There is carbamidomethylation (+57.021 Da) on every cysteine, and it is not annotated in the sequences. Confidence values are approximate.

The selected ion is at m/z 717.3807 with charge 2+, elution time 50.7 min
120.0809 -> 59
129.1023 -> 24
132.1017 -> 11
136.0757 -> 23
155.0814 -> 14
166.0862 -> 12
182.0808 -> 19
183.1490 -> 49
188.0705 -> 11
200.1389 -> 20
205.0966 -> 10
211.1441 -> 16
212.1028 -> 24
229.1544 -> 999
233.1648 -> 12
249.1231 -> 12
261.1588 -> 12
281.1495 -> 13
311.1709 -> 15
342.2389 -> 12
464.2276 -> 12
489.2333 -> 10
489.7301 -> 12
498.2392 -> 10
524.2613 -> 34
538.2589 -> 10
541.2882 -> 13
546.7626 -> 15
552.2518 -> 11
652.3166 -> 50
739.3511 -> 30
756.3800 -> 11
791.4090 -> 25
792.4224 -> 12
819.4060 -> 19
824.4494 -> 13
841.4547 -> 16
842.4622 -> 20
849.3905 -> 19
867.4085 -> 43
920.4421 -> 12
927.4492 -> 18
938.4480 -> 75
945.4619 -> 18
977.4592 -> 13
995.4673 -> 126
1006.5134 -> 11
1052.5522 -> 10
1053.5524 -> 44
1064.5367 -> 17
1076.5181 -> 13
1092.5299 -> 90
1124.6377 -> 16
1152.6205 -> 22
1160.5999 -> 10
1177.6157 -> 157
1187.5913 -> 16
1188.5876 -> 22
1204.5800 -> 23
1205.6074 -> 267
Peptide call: SWLHQSQAGPLPL (very high)
Mods: none
Calculated mass: 1432.7463 Da
Error: +0.4 ppm
Explained intensity: 75%
Bond coverage: 9 of 12
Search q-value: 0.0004
Protein: Mannosyl-oligosaccharide glucosidase (MOGS, Q13724)
Taxon: Homo sapiens
Measured neutral mass: 1432.747 Da
Order not shown by the fragments: S1-H4
Peaks accounted for:
y1+: 132.1017
y2+: 229.1544
y3+: 342.2389
b4+: 524.2613
b5+: 652.3166
b6+: 739.3511
b7+: 867.4085
b8+: 938.4480
b9+: 995.4673
b9++: 498.2392
b10+: 1092.5299
b10++: 546.7626
b11+: 1205.6074
y2-H2O+: 211.1441
b7-H2O+: 849.3905
b8-H2O+: 920.4421
b9-H2O+: 977.4592
b9-H2O++: 489.2333
b9-NH3++: 489.7301
b11-H2O+: 1187.5913
b11-NH3+: 1188.5876
a11+: 1177.6157
internal-GP: 155.0814

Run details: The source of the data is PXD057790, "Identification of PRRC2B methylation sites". The sample was sourced from Homo sapiens. Recorded for this sample: strain: HEK 293T; extract: chymotrypsin digest. Proteolytic enzyme: chymotrypsin. Recorded with HCD fragmentation (instrument: Q Exactive).